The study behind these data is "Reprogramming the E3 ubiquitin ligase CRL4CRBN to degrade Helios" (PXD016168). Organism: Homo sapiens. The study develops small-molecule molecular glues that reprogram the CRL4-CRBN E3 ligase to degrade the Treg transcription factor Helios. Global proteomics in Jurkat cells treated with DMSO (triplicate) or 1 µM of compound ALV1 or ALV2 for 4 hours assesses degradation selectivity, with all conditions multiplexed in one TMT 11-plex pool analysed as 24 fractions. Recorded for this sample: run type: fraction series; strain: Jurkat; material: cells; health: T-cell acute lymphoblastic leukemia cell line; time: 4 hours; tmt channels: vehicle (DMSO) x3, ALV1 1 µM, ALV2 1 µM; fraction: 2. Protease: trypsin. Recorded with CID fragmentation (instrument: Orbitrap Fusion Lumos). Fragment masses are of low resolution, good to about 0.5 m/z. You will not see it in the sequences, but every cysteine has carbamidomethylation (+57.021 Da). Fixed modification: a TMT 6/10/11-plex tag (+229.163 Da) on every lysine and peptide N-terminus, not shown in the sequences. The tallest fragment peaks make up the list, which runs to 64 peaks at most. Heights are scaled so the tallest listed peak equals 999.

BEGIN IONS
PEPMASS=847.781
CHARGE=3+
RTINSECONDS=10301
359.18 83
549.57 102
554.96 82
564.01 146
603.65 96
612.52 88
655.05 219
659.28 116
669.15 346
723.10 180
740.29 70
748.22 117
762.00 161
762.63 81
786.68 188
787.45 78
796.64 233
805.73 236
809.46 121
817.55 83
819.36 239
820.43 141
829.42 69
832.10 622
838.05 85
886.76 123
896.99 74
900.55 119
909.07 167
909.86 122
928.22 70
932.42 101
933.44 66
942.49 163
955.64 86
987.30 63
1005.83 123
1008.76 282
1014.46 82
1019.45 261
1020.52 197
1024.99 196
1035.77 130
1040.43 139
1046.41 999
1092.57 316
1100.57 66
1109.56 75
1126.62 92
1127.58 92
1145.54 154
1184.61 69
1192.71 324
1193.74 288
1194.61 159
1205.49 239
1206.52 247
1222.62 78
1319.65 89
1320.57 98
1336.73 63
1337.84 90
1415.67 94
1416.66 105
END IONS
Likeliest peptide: IERPGGSLSPIWSICWNPSR (99%)
Elemental formula: C111[13C]4H178N31[15N]O31S; Theoretical neutral mass: 2540.3161 Da; Matched intensity: 38%; Backbone bonds with an ion: 10 of 19; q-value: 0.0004; Order not shown by the fragments: I1-E2, R3-P4, G5-S9, W16-N17, P18-R20
Interpreted peaks: {"359.18": "y3", "659.28": "y5", "819.36": "y6", "932.42": "y7", "1019.45": "y8", "1205.49": "y9", "1415.67": "y11", "909.07": "y16^2", "1035.77": "y18^2", "1126.62": "b9", "564.01": "b9^2", "612.52": "b10^2", "1336.73": "b11", "669.15": "b11^2", "762.00": "b12^2", "805.73": "b13^2", "942.49": "b15^2", "1092.57": "b17^2", "1109.56": "b9-NH3", "796.64": "b13-H2O^2", "820.43": "y6+i", "933.44": "y7+i", "1020.52": "y8+i", "1416.66": "y11+i"}